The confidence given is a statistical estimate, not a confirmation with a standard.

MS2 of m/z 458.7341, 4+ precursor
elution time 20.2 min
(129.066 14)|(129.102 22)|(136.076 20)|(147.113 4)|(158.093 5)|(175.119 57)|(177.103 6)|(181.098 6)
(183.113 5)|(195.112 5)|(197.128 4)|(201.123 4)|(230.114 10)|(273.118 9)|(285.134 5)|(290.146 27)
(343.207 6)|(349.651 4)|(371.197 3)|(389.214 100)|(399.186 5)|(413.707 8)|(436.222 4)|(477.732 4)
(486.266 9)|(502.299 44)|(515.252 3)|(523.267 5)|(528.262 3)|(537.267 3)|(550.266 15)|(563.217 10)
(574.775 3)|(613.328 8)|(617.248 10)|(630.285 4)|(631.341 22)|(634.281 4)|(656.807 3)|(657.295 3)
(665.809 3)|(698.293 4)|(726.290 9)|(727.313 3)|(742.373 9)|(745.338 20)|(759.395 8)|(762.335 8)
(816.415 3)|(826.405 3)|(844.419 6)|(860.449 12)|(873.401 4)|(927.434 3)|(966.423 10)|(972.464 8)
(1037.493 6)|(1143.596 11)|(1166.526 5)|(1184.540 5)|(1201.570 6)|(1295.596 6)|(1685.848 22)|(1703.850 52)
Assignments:
  175.119 y1 +R
  290.146 y2 +D
  389.214 y3 +V
  195.112 y3^2
  502.299 y4 +L
  631.341 y5 +E
  759.395 y6 +Q
  860.449 y7 +T
  1703.850 y14
  129.066 b2 +GA
  230.114 b3 +T
  515.252 b5 +ER
  630.285 b6 +D
  873.401 b8 +DK
  972.464 b9 +V
  537.267 b10^2 +T
  1201.570 b11 +Q
  665.809 b12^2 +E
  158.093 y1-17
  273.118 y2-17
  371.197 y3-18
  613.328 y5-18
  742.373 y6-17
  1685.848 y14-18
  727.313 b7-18
  477.732 b9-18^2
  528.262 b10-18^2
  1184.540 b11-17
  656.807 b12-18^2
  657.295 b12-17^2
  183.113 int. VT-18
  201.123 int. VT
Sequence: GATERDDKVTQELVDR
Estimated probability: 99%
Modifications: none
Elemental formula: C74H126N24O30
Calculated monoisotopic mass: 1830.9072 Da
Mass error: +0.1 ppm
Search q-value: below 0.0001
Taxon: Sordaria macrospora
Precursor neutral mass: 1830.907 Da
Order taken from the database: G1-A2, E4-R5, D7-K8

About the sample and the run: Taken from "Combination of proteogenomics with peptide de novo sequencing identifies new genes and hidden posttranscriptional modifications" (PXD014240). This sample is of Sordaria macrospora origin. Digestion: trypsin.